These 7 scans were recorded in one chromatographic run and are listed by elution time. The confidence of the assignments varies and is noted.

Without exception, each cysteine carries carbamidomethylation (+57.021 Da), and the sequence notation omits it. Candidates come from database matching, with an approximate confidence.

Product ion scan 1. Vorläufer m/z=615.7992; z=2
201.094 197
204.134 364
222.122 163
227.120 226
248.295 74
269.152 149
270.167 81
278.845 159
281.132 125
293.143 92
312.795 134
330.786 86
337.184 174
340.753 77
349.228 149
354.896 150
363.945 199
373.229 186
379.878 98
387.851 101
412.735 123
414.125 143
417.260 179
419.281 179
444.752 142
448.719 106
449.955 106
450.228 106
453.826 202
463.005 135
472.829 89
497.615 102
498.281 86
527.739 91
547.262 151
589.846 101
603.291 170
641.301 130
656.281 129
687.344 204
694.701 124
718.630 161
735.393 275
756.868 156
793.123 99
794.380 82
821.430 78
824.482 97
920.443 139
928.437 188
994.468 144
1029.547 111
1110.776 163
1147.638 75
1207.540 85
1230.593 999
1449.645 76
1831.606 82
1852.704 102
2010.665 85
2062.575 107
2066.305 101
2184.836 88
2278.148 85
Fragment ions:
- 204.134: y(2) +GK
- 994.468: y(10)
- 547.262: y(11) 2+ +V
- 1230.593: precursor
Sequences that fit:
1. HVMM[+15.9949]IGSPGTGK: about even
2. HVM[+15.9949]MIGSPGTGK: less likely
Protein: Archaeal Lon protease (VNG_0303G, Q9HSC3) | Taxon: Halobacterium salinarum | Neutral mass: 1229.584 Da

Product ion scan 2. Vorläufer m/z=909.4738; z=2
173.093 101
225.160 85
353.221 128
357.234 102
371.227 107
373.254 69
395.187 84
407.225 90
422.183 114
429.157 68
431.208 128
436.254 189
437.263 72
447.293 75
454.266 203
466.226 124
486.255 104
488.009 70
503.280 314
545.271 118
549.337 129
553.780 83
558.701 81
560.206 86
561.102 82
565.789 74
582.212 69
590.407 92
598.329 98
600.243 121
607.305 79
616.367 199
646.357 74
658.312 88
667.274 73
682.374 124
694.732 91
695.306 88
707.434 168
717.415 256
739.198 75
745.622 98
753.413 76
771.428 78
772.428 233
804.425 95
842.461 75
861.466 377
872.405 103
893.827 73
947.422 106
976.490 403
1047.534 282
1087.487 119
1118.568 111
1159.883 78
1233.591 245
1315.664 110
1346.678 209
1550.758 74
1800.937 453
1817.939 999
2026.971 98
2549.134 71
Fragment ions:
- 503.280: y(4)
- 616.367: y(5) +I
- 717.415: y(6) +T
- 861.466: y(8) +GS
- 976.490: y(9) +D
- 1047.534: y(10) +A
- 1118.568: y(11) +A
- 1233.591: y(12) +D
- 1346.678: y(13) +L
- 371.227: b(4)
- 771.428: b(8)
- 842.461: b(9) +A
- 1315.664: b(14)
- 486.255: y(4)-NH3
- 353.221: b(4)-H2O
- 454.266: b(5)-H2O
- 682.374: b(7)-H2O
- 753.413: b(8)-H2O
- 1817.939: precursor
Sequences that fit:
1. GVLTTLDAADGSTINIEK: almost certain
Protein: PQQ repeat protein (VNG_6297C, Q9HHP3) | Taxon: Halobacterium salinarum | Neutral mass: 1816.933 Da | Stretches of unproven order: G1-T4, G11-S12, N15-K18

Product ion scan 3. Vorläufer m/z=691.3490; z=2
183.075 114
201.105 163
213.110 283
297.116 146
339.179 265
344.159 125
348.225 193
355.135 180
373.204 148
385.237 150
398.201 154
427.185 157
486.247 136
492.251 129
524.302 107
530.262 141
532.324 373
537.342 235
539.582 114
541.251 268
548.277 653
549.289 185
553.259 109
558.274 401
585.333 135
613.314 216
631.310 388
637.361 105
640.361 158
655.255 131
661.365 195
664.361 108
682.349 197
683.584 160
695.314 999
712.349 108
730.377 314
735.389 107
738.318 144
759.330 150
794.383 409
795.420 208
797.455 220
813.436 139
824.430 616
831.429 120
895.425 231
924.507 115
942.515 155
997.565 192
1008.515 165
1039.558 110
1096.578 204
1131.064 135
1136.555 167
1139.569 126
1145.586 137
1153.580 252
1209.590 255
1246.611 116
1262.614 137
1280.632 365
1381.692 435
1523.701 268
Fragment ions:
- 532.324: y(4)
- 661.365: y(5) +E
- 824.430: y(6) +Y
- 1153.580: y(9) +DTI
- 558.274: b(5)
- 1136.555: y(9)-NH3
- 427.185: b(4)-H2O
- 682.349: precursor-H2O 2+
- 1381.692: precursor
Sequences that fit:
1. VEDTIYEFPLR: highly likely
Protein: UbiB family protein (VNG_1770C, A0A510N7K6) | Taxon: Halobacterium salinarum | Neutral mass: 1380.683 Da | Stretches of unproven order: V1-E2, D3-I5, F8-R11
Further peaks fit a co-eluting peptide: LVDGLTTIEATEGGEAGGSLTVM[+15.9949]GTTNR (4+), giving y(5) 548.277, y(6) 695.314, y(7) 794.383, y(8) 895.425, b(9) 942.515, y(9) 1008.515, y(12) 1209.590, y(16) 1523.701

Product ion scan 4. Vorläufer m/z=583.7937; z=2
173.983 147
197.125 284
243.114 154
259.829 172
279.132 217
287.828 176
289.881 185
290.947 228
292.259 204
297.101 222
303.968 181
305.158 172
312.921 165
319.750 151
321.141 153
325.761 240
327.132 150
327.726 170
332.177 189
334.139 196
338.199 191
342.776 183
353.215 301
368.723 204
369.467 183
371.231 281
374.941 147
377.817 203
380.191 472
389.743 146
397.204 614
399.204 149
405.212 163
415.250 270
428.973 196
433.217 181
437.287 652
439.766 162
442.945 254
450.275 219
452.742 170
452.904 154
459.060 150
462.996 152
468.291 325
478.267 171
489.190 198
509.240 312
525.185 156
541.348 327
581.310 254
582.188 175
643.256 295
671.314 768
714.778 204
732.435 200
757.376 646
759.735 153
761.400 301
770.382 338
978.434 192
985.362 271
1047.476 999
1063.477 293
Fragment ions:
- 671.314: y(5)
- 770.382: y(6) +V
- 397.204: b(4)
- 279.132: b(3)-NH3
- 478.267: b(5)-H2O
Sequences that fit:
1. [-17.0265]-QALTVFGEYR: about even
Neutral mass: 1165.573 Da

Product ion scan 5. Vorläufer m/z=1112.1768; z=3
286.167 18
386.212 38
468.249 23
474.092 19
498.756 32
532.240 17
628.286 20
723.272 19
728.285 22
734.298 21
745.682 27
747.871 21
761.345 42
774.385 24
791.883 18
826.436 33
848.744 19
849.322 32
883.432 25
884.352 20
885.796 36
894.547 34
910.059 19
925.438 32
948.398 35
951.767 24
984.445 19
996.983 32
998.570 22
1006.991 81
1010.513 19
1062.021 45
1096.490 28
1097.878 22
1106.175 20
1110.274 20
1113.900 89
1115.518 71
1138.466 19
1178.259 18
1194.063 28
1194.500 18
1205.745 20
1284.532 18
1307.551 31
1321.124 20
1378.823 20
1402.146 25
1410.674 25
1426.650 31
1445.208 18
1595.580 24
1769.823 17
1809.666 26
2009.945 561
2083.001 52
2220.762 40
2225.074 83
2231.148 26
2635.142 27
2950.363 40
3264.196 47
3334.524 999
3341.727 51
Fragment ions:
- 498.756: y(9) 2+
- 1410.674: y(13)
- 791.883: y(15) 2+ +AT
- 2009.945: y(20)
- 1062.021: y(21) 2+ +I
- 1194.063: y(23) 2+ +YT
- 1402.146: y(27) 2+
- 2950.363: y(28) +M[+15.9949]
- 532.240: b(5)
- 734.298: b(7) +SD
- 849.322: b(8) +D
- 948.398: b(9) +V
- 747.871: y(14)-NH3 2+
- 996.983: y(20)-NH3 2+
- 1194.500: b(11)-H2O
- 1307.551: b(12)-H2O
- 1106.175: precursor-H2O 3+
- 3334.524: precursor
Sequences that fit:
1. VADVM[+15.9949]SDDVYTIPGSADATDALDALQEHSVGR: highly likely
Protein: Zinc metalloprotease (VNG_2168C, Q9HNB6) | Taxon: Halobacterium salinarum | Neutral mass: 3333.509 Da | Stretches of unproven order: V1-V4, S6-D7, Y10-T11, P13-D17, A18-T19, D20-D23, A24-R32

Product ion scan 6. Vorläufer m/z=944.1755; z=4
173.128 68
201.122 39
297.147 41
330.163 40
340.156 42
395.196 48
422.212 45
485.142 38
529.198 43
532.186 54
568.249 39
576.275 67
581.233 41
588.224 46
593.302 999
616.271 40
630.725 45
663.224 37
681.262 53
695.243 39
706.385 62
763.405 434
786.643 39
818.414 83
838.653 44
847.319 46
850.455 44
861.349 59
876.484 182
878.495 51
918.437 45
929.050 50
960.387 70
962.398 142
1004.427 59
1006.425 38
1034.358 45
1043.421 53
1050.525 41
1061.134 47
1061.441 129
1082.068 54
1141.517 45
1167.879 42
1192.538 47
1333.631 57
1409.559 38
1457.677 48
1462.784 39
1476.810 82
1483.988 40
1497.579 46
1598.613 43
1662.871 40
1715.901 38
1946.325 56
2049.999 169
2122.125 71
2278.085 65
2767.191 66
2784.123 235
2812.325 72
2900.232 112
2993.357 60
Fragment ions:
- 593.302: y(5)
- 706.385: y(6) +L
- 763.405: y(7) +G
- 876.484: y(8) +L
- 918.437: y(18) 2+
- 2049.999: y(20) +TL
- 1082.068: y(21) 2+ +I
- 2278.085: y(22) +D
- 2812.325: y(26)
- 201.122: b(2) +SI
- 330.163: b(3) +E
- 861.349: b(8)
- 962.398: b(9) +T
- 576.275: y(5)-NH3
- 173.128: a(2)
Sequences that fit:
1. SIEVDSDDTFEEEDITLSDGDKGGDDILGLPGTYR: highly likely
Protein: Cell surface glycoprotein (csg, P0DME1) | Taxon: Halobacterium salinarum | Neutral mass: 3772.673 Da | Stretches of unproven order: S1-I2, V4-D8, F10-E13, T16-L17, S18-I27, P31-R35

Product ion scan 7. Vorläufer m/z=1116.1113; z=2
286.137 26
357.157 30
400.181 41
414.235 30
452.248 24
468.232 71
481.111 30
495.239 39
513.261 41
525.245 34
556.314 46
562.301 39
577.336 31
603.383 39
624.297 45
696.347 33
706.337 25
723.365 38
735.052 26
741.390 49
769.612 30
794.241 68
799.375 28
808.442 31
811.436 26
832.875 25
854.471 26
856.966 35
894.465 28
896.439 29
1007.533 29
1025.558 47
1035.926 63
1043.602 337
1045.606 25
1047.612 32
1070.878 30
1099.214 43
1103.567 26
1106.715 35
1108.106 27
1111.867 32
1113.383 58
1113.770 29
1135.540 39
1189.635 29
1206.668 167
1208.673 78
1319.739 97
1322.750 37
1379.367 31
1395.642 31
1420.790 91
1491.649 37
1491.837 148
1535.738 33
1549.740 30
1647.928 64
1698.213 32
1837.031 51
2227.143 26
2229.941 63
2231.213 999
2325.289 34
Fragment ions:
- 603.383: y(5)
- 1043.602: y(9)
- 1206.668: y(10) +Y
- 1319.739: y(11) +L
- 1420.790: y(12) +T
- 1491.837: y(13) +A
- 1647.928: y(15) +GV
- 286.137: b(3) +AVD
- 400.181: b(4) +N
- 513.261: b(5) +L
- 811.436: b(9)
- 1025.558: b(11) +TL
- 1189.635: y(10)-NH3
- 624.297: b(7)-NH3
- 723.365: b(8)-NH3
- 894.465: b(10)-H2O
- 1007.533: b(11)-H2O
- 2231.213: precursor
Sequences that fit:
1. AVDNLAGVATLYPETITLITR: almost certain
Protein: Immunogenic protein (imp, Q9HRU5) | Taxon: Halobacterium salinarum | Neutral mass: 2230.208 Da | Stretches of unproven order: A1-D3, G7-V8, P13-I16, T17-R21

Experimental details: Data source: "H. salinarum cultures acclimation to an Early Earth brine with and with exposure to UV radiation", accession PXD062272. Derived from Halobacterium salinarum NRC-1. Cell envelopes isolated by ultracentrifugation and sucrose gradient; proteins isolated by methanol/chloroform/water extraction, then reduced, alkylated, trypsin-digested and C18-desalted; reversed-phase UHPLC on ESI-Q-TOF (maXis II), positive mode, data-dependent MS/MS. Conditions of this sample: strain: NRC-1; material: cell envelope extract; extract: cell envelope proteins, tryptic digest. Peptides were produced with trypsin as the protease. The instrument in this experiment was maXis.